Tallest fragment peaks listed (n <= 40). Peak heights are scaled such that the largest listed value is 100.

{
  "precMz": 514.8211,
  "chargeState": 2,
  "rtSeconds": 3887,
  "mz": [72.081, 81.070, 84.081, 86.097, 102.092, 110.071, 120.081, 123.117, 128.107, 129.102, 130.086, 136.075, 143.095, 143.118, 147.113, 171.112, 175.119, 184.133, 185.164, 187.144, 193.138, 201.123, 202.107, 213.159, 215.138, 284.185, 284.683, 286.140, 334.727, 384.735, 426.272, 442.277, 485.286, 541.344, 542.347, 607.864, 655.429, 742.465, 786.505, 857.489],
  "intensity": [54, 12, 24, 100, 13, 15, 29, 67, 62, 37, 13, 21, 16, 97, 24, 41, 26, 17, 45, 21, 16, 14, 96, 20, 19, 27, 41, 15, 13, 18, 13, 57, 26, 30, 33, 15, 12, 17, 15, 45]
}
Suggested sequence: not identified

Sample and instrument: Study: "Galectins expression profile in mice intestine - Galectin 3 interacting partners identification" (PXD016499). The analysed material came from Mus musculus. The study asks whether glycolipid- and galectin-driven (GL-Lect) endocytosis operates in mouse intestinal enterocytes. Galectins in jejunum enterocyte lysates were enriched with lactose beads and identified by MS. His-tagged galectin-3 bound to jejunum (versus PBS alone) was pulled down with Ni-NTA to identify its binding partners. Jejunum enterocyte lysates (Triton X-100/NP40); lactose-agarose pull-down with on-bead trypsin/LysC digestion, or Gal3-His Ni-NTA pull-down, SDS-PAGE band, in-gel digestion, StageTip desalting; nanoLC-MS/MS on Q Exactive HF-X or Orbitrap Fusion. Conditions of this sample: strain: C57BL/6; material: jejunum enterocytes. Cleavage enzyme: trypsin. Fragmentation | HCD.